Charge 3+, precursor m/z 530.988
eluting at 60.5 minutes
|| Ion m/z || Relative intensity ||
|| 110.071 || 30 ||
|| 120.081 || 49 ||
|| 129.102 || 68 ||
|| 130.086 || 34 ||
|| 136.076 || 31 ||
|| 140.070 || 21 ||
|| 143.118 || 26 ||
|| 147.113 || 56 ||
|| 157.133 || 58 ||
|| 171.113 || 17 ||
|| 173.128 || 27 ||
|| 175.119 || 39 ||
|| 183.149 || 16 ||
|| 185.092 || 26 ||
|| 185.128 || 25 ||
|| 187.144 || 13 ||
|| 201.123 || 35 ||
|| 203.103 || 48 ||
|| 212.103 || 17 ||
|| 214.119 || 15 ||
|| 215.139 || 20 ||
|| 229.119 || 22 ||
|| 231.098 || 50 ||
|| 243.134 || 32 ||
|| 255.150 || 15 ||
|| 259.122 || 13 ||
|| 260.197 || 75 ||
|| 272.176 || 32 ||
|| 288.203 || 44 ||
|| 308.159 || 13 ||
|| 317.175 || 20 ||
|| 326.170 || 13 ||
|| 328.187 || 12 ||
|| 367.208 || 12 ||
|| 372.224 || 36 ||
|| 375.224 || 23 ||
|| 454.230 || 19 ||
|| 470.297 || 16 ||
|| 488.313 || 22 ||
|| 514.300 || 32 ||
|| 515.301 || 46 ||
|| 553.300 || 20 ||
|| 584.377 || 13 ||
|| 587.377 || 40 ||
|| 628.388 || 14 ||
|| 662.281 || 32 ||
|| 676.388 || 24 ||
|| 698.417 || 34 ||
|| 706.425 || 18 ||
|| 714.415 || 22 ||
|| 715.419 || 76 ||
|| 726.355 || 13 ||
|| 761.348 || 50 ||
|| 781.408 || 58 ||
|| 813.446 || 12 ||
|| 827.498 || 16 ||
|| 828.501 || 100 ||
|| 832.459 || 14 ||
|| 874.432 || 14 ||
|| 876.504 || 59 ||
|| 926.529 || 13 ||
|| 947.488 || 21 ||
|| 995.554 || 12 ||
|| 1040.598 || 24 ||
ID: KLEVPTEPLVIPAGK
P(correct): 0.90
Share of listed intensity explained: 13% | Backbone bonds with an ion: 4 of 14 | Order not fixed by the main ion series: K1-V4, P5-L9, V10-I11, P12-G14
Peak identities: y1-H2O = 129.10, y1 = 147.11, y4 = 372.22, y1-NH3 = 130.09, b14-NH3^2 = 714.42, b4 = 470.30, y6 = 584.38

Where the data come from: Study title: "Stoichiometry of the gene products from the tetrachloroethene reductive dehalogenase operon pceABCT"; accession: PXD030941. Peptides were generated by digestion with trypsin. The mass spectrometer used for acquisition was Orbitrap Exploris 480.